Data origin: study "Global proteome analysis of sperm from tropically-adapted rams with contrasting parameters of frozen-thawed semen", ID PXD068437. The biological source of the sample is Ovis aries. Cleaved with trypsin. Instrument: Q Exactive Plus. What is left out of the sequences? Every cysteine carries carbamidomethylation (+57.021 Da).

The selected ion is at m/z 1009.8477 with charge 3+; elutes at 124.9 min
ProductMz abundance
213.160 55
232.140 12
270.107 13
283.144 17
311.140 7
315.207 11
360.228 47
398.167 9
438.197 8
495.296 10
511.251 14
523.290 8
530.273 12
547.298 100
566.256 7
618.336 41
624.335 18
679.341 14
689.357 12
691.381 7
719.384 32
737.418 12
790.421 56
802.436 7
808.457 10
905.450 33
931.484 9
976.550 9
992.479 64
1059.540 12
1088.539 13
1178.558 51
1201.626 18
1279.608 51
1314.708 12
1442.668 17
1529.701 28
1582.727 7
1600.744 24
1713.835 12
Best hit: VIFYPAPGDGALLLASYTWSDATAPFAGR
Match confidence: very strong
Elemental formula: C143H207N33O40
Precursor error: +1.1 ppm
Explained intensity: 87%
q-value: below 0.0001
Measured neutral mass: 3026.521 Da
Peaks accounted for:
- 232.140: y2
- 547.298: y5
- 618.336: y6
- 719.384: y7
- 790.421: y8
- 905.450: y9
- 992.479: y10
- 1178.558: y11
- 1279.608: y12
- 1442.668: y13
- 1529.701: y14
- 1600.744: y15
- 1713.835: y16
- 213.160: b2
- 360.228: b3
- 523.290: b4
- 691.381: b6
- 1088.539: b11
- 1201.626: b12
- 1314.708: b13
- 530.273: y5-NH3
- 1582.727: y15-H2O
- 495.296: a4
- 270.107: int PGD
- 283.144: int FY-CO
- 311.140: int FY
- 398.167: int PGDGA
- 438.197: int PAPGD
- 511.251: int PGDGAL
Further peaks fit a co-eluting peptide: LVEEQENKFQAAVLEELQELSNEALR (3+, m/z 1010.52): y6 689.357, y7 802.436, y8 931.484, y9 1059.540